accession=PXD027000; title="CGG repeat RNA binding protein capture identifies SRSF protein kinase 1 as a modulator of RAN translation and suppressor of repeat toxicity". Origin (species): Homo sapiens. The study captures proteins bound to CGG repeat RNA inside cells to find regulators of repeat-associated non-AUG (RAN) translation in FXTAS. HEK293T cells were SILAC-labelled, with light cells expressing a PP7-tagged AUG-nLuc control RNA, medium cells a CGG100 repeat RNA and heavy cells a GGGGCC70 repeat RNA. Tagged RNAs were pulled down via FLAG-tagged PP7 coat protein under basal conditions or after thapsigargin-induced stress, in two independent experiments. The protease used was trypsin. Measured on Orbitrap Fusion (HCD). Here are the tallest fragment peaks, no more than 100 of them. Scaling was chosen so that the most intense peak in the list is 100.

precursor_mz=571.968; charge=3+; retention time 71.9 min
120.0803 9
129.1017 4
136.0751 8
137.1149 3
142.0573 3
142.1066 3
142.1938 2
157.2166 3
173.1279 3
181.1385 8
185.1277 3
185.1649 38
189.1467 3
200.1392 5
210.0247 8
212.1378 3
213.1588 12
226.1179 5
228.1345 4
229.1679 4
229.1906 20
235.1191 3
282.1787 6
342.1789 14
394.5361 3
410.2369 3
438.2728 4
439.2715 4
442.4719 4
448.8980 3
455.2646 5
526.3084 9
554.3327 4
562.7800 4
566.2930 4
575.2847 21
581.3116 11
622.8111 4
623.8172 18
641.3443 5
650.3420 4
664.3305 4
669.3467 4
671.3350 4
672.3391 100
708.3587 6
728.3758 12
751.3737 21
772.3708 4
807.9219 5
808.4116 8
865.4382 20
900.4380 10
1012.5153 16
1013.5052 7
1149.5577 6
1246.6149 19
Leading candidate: VLSAPPHFHFGQTNR[+6.0201], 99%
Mods: a heavy SILAC label on R15 | Theoretical neutral mass: 1712.8843 Da | Intensity explained: 62% | Cleavages seen: 10 of 14 | Organism: Homo sapiens | Neutral mass: 1712.882 Da | Residues whose order the peaks leave open: S3-A4, G11-N14
Fragment ions:
ion	m/z
y11(2+)	672.3391
a2	185.1649
y9(2+)	575.2847
y13(2+)	751.3737
y7	865.4382
y10	1246.6149
y10(2+)	623.8172
y8	1012.5153
y6	728.3758
b2	213.1588
y5	581.3116
imm F	120.0803
y1	181.1385
y9	1149.5577
b3-H2O	282.1787
y14(2+)	807.9219
prec-NH3(3+)	566.2930
internal-PH	235.1191